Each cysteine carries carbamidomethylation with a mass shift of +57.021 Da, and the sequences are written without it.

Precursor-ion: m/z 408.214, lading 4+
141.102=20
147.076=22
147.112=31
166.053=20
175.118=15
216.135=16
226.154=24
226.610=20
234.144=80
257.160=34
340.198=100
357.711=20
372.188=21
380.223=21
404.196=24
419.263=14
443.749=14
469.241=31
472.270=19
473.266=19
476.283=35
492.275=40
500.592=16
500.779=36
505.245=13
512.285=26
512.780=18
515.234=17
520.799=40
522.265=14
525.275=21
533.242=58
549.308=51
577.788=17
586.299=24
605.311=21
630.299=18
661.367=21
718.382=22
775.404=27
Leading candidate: KGAM[+15.9949]EPPKGNQK[+114.0429]SK
Match confidence: secure
Next best: n/a
Elemental formula: C67H116N22O23S
Calculated mass: 1628.8304 Da
Matched intensity: 61%
Cleavages seen: 9 of 13
From protein: Myomesin-1 (Myom1, Q62234)
Residues: 1654-1667
Organism: Mus musculus
Measured neutral mass: 1628.827 Da
Order not fixed by the main ion series: K1-A3, P7-K8, N10-Q11
Fragment annotation:
  147.112 y1
  216.135 y2-H2O
  226.154 internal-PK
  234.144 y2
  257.160 b3
  340.198 b4-CH4SO
  404.196 b4
  469.241 b5-CH4SO
  476.283 y3
  500.779 y8 2+
  505.245 b10-NH3 2+
  515.234 b5-H2O
  525.275 internal-PKGNQ
  533.242 b5
  549.308 y9 2+
  577.788 b11 2+
  605.311 y10-NH3 2+
  630.299 b6
  718.382 y5
  775.404 y6

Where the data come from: The sample analysed here came from Mus musculus. Sample details: material: tibialis anterior muscle (pooled); extract: diGly (K-ε-GG) ubiquitin remnant peptide enrichment. Digestion: trypsin. The measurements used Orbitrap Fusion Lumos as the mass spectrometer and HCD for fragmentation.